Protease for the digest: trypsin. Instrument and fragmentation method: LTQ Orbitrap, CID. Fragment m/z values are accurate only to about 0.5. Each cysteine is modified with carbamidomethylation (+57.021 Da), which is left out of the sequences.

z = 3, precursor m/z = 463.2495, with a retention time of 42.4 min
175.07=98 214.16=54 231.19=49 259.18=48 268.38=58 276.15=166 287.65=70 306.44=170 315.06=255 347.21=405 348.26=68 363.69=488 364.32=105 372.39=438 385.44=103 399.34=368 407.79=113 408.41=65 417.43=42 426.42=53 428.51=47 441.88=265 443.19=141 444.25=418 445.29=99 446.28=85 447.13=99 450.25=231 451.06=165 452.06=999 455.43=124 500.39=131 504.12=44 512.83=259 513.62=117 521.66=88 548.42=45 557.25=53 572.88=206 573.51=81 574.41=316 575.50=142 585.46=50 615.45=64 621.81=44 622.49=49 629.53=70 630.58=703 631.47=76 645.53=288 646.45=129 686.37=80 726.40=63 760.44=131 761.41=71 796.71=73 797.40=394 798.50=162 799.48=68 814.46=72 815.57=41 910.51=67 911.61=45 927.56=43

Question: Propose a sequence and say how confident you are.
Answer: {"KDRIDDALNATR": 0.99}

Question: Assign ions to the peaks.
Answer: y11++ = 630.58 | b6++ = 372.39 | y4-NH3 = 444.25 | y3 = 347.21 | y5 = 574.41 | y6 = 645.53 | y10++ = 572.88 | y2 = 276.15 | y5 13C = 575.50 | y4-H2O = 443.19 | y7 = 760.44 | y6 13C = 646.45 | b8-H2O++ = 455.43 | b7++ = 407.79 | y4-NH3 13C = 445.29 | y1 = 175.07 | b9++ = 521.66 | b7 = 814.46 | y7 13C = 761.41 | y5++ = 287.65 | b8-NH3 = 910.51 | b6-NH3 = 726.40 | y4++ = 231.19 | y2-NH3 = 259.18 | b8-NH3 13C = 911.61 | b8 = 927.56 | b7 13C = 815.57

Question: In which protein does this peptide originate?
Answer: Chaperonin GroEL (groEL, P34939, Rhizobium leguminosarum), residues 393 to 404 (not unique: other genes encoding it, 1).

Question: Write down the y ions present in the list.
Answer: y1, y2, y3, y4, y5, y6, y7, y10 and y11.

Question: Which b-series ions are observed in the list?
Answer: b6, b7, b8 and b9.

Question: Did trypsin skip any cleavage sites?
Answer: 2 altogether: after K1 and R3.